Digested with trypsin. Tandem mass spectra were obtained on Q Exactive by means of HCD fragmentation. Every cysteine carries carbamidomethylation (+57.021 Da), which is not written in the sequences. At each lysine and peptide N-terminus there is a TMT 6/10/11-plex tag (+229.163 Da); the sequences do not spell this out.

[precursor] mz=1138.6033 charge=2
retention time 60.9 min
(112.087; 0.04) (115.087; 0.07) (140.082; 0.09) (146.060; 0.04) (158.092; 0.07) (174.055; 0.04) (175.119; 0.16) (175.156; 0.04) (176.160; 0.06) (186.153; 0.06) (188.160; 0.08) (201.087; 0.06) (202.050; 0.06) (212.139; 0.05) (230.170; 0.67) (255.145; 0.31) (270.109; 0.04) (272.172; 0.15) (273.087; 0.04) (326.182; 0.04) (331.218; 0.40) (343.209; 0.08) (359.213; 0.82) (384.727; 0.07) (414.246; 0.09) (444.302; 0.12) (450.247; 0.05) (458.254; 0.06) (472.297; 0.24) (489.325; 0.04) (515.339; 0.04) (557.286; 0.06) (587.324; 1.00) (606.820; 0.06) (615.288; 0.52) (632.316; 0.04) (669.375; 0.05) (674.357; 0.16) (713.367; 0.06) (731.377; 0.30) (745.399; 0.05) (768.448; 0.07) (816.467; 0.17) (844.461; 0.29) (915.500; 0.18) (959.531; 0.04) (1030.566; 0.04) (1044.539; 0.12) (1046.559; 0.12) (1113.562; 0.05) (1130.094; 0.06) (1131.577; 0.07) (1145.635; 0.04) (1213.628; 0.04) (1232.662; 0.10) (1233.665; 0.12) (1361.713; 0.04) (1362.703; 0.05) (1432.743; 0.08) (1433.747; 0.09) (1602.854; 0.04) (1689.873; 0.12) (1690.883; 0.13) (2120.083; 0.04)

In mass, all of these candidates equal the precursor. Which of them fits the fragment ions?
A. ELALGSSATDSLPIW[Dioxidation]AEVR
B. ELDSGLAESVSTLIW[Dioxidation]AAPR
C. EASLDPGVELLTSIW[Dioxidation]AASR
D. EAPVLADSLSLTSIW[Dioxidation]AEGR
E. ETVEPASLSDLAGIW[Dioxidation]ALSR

It's B: ELDSGLAESVSTLIW[Dioxidation]AAPR. A count of matched b and y ions gives 3 for A, 23 for B, 3 for C, 2 for D and 2 for E.

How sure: 90%
Assignments:
ion	m/z
b3	587.32
b1	359.21
tag ion	230.17
y5-NH3	615.29
a1	331.22
y2-NH3	255.15
b5	731.38
b6	844.46
b2	472.30
b7	915.50
a6	816.47
y1	175.12
b4	674.36
y2	272.17
y16 isotope	1690.88
b8	1044.54
y11 isotope	1233.67
a2	444.30
y9	1046.56
y16	1689.87
y11	1232.66
y13 isotope	1433.75
y4	414.25
y3	343.21
y13	1432.74
y1-NH3	158.09
b9	1131.58
prec-NH3^2+	1130.09
b5-H2O	713.37
int(AE)	201.09
b9-H2O	1113.56
y6	745.40
y3-NH3	326.18
R-NH3 immonium	112.09
y5	632.32
y15	1602.85
y10	1145.64
y8	959.53
y12	1361.71